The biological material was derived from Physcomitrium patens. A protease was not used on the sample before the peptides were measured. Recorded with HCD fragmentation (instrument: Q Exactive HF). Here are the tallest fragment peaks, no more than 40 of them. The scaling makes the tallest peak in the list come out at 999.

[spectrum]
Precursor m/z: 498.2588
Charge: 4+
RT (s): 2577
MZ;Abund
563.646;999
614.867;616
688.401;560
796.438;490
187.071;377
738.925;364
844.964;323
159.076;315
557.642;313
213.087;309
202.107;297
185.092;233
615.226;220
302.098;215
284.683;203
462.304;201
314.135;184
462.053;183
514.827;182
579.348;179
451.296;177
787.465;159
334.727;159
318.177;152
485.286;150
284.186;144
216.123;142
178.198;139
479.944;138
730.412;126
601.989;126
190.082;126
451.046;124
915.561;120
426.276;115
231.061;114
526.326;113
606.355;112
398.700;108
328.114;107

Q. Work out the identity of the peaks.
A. y2 +NG at 190.082; y3 +K at 318.177; y6 +KEI at 688.401; y7 +V at 787.465; y8 +K at 915.561; y9++ +L at 514.827; y10++ +E at 579.348; y11++ +A at 614.867; y13++ +TF at 738.925; y14++ +D at 796.438; y15++ +P at 844.964; y15+++ at 563.646; y16+++ +D at 601.989; b2 +AD at 187.071; b3 +D at 302.098; b6 +PDT at 615.226; y11-NH3++ at 606.355; y13-NH3++ at 730.412; a2 at 159.076; internal DP-CO at 185.092; internal DP at 213.087; internal DD at 231.061; internal PDT at 314.135; internal DDP at 328.114

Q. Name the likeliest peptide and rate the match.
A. ADDPDTFAELKVKEIKNG
How sure: almost certain, 99%

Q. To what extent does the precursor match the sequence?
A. A theoretical m/z of 498.2586 puts the error at +0.3 ppm.